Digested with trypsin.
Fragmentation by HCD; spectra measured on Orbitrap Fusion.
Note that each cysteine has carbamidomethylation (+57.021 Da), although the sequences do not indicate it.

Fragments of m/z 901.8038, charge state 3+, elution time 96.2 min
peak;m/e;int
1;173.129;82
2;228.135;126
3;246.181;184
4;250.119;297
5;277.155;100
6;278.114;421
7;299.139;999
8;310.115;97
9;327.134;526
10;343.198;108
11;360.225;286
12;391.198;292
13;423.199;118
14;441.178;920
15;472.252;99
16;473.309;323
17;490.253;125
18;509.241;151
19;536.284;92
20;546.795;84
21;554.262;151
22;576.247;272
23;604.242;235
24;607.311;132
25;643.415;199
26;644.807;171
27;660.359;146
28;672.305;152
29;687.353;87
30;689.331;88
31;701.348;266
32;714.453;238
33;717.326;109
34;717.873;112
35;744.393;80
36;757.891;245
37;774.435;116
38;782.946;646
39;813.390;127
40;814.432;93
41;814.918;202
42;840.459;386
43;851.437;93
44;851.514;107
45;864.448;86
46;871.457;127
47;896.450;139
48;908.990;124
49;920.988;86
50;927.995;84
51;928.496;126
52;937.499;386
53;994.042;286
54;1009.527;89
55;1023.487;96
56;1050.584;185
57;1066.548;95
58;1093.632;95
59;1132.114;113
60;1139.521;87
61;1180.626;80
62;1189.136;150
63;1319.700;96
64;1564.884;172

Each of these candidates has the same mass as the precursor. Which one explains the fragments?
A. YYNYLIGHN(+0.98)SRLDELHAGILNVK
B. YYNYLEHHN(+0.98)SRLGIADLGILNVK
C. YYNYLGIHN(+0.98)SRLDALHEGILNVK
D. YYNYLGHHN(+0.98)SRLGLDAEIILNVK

Candidate A.

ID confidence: 99%
What each peak is:
| m/z | ion |
|---|---|
| 228.135 | LN internal |
| 246.181 | y2 |
| 250.119 | YN-CO internal |
| 277.155 | YL internal |
| 278.114 | YN internal |
| 299.139 | a2 |
| 310.115 | GHN(+0.98) internal |
| 327.134 | b2 |
| 343.198 | y3-NH3 |
| 360.225 | y3 |
| 391.198 | NYL internal |
| 423.199 | IGHN(+0.98) internal |
| 441.178 | b3 |
| 472.252 | N(+0.98)SRL internal |
| 473.309 | y4 |
| 554.262 | YNYL internal |
| 576.247 | a4 |
| 604.242 | b4 |
| 643.415 | y6 |
| 689.331 | a5 |
| 714.453 | y7 |
| 717.326 | b5 |
| 774.435 | y14-NH3²⁺ |
| 782.946 | y14²⁺ |
| 813.390 | b6-NH3 |
| 840.459 | y15²⁺ |
| 851.514 | y8 |
| 908.990 | y16²⁺ |
| 928.496 | y17-H2O²⁺ |
| 937.499 | y17²⁺ |
| 994.042 | y18²⁺ |
| 1050.584 | y19²⁺ |
| 1093.632 | y10 |
| 1132.114 | y20²⁺ |
| 1139.521 | b9 |
| 1180.626 | y21-NH3²⁺ |
| 1189.136 | y21²⁺ |
| 1564.884 | y14 |